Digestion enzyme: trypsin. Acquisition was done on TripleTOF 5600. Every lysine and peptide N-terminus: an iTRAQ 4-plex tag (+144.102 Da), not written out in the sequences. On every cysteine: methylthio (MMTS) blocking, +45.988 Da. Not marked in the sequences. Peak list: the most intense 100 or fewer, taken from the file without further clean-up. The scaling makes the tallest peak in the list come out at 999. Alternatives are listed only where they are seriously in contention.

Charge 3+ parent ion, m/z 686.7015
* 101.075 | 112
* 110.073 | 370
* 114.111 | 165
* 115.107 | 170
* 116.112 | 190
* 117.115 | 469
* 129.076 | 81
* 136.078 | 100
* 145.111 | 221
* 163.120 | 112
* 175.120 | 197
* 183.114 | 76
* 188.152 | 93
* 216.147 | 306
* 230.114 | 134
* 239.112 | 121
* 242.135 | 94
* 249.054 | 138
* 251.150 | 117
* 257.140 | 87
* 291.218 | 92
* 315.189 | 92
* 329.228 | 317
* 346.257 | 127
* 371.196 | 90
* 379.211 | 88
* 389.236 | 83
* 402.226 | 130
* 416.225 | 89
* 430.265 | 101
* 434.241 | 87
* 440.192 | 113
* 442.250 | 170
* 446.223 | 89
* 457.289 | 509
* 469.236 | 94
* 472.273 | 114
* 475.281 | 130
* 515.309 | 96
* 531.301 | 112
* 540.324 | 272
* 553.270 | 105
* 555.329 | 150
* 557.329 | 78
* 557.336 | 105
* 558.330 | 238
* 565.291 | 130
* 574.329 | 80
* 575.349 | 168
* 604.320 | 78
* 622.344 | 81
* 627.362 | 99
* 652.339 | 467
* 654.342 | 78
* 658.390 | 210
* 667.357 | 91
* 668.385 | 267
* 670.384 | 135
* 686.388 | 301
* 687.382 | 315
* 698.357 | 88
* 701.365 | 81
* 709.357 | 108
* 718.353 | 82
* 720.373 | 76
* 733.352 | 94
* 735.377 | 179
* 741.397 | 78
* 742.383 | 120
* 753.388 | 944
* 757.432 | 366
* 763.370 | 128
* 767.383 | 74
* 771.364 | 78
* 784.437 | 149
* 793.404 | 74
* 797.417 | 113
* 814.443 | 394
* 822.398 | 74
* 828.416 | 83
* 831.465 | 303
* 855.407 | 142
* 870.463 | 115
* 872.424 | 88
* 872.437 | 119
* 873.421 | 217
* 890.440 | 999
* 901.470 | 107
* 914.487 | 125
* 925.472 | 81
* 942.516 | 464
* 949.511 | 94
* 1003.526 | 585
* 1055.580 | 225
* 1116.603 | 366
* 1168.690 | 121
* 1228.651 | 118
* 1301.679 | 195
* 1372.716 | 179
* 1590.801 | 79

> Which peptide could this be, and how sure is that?
* ALQTQAGQLLHTSNLYR (confidence 99%)

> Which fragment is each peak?
y7: 890.440
y6: 753.388
y8: 1003.526
b3: 457.289
reporter: 117.115
y5: 652.339
b8: 942.516
b7: 814.443
imm(H): 110.073
b6: 757.432
y9: 1116.603
b2: 329.228
b1: 216.147
b4-H2O: 540.324
b5-H2O: 668.385
b4: 558.330
b9: 1055.580
y7-NH3: 873.421
y1: 175.120
y11: 1301.679
reporter: 116.112
y6-H2O: 735.377
y12: 1372.716
reporter: 115.107
reporter: 114.111
QT internal: 230.114
b10: 1168.690
HT internal: 239.112
y13-NH3++: 742.383
y7-H2O: 872.437
LH internal: 251.150
b7-NH3: 797.417
imm(Y): 136.078
a1: 188.152
y3-NH3: 434.241
b8-NH3: 925.472
b14-NH3: 1590.801